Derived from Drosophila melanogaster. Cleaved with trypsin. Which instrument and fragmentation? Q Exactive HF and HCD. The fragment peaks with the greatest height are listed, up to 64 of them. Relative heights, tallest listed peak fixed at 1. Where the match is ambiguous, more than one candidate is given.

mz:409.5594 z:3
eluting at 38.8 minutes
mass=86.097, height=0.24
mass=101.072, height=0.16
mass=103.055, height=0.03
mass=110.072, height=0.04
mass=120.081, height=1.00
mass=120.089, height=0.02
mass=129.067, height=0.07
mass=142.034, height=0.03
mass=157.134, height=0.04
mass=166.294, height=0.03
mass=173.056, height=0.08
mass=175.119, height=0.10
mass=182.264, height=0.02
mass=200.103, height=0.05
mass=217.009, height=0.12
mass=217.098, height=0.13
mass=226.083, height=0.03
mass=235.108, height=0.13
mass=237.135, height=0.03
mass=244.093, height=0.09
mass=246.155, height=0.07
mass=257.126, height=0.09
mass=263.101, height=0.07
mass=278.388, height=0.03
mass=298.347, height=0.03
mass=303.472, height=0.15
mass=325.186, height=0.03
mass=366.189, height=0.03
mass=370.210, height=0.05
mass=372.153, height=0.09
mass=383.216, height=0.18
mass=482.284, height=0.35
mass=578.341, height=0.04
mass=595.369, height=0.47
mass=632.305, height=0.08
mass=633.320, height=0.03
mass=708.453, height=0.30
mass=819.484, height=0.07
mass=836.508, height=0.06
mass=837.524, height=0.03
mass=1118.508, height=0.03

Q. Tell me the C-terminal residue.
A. It is arginine (R).

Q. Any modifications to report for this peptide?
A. No, nothing to report.

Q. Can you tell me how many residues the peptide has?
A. Its length is 11 residues.

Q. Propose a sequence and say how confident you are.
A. FDGAQIIVHAR, probability 99%

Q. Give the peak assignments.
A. 86.10 (Imm-L/I), 101.07 (Imm-Q), 110.07 (Imm-H), 120.08 (Imm-F), 129.07 (internal-GA), 173.06 (internal-DG), 175.12 (y1), 200.10 (internal-AQ), 235.11 (a2), 237.14 (internal-VH), 244.09 (internal-DGA), 246.16 (y2), 257.13 (internal-GAQ), 263.10 (b2), 366.19 (y3-17), 370.21 (internal-GAQI), 372.15 (internal-DGAQ), 383.22 (y3), 482.28 (y4), 578.34 (y5-17), 595.37 (y5), 632.31 (b6), 708.45 (y6), 819.48 (y7-17), 836.51 (y7)